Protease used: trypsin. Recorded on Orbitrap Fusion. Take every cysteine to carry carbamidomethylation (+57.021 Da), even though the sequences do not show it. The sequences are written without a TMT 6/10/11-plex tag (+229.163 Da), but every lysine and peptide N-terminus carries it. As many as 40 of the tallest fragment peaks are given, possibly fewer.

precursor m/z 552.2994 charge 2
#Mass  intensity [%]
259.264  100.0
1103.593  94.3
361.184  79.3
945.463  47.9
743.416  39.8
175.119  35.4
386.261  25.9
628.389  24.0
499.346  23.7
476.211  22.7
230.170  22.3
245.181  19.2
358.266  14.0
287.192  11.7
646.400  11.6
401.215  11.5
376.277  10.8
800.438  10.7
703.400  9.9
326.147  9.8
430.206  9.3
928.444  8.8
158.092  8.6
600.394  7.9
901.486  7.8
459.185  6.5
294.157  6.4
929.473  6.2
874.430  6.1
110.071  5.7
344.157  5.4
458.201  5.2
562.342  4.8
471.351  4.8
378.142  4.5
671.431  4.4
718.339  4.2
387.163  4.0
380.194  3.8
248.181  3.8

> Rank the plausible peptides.
GVLEN(deam)GER [secure]

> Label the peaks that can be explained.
{"y1": 175.12, "y3": 361.18, "y4": 476.21, "y6": 718.34, "b1": 287.19, "b2": 386.26, "b3": 499.35, "b4": 628.39, "b5": 743.42, "b6": 800.44, "b7": 929.47, "y1-NH3": 158.09, "y3-NH3": 344.16, "y4-H2O": 458.20, "y4-NH3": 459.19, "a2": 358.27, "a3": 471.35, "a4": 600.39, "a7": 901.49, "prec": 1103.59, "cleaved tag": 230.17}